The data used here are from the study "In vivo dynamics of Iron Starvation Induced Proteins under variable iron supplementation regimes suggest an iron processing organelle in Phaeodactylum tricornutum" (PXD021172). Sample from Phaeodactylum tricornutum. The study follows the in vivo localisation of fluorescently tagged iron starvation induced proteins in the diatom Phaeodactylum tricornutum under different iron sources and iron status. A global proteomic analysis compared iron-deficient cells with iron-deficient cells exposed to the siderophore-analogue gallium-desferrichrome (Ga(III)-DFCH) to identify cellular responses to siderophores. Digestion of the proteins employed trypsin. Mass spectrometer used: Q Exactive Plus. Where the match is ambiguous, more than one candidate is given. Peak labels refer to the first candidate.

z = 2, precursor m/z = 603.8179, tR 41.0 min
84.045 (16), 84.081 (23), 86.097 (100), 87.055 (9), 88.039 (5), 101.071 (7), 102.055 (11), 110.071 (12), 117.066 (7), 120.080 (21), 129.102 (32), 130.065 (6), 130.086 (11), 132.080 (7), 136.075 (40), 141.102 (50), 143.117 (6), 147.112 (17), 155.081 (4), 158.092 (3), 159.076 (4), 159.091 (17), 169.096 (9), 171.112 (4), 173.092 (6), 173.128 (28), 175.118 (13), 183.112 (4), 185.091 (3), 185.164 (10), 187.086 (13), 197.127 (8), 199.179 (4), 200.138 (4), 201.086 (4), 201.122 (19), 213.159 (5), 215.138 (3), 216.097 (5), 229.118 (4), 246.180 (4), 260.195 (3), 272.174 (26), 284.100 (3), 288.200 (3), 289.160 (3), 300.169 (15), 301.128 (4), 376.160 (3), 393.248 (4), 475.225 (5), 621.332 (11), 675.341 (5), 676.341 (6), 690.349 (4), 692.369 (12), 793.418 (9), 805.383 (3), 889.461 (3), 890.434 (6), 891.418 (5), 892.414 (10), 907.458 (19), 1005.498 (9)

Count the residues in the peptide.
Peptide length = 11 residues.

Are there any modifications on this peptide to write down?
No modification to report.

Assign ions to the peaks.
147.112 is y1, 246.180 is y2, 393.248 is y3, 621.332 is y6, 692.369 is y7, 793.418 is y8, 907.458 is y9, 300.169 is b2, 129.102 is y1-H2O, 130.086 is y1-NH3, 675.341 is y7-NH3, 890.434 is y9-NH3, 272.174 is a2, 376.160 is internal GGNF, 84.081 is immonium K-NH3, 86.097 is immonium L/I, 87.055 is immonium N, 120.080 is immonium F, 159.091 is immonium W

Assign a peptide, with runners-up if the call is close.
LWNTAGGNFVK
Match confidence: confident

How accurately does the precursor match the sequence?
Since the calculated m/z is 603.8169, the error works out to +1.6 ppm.

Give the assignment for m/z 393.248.
That peak, m/z 393.248, is y3: the last 3 residues (FVK), charge 1+.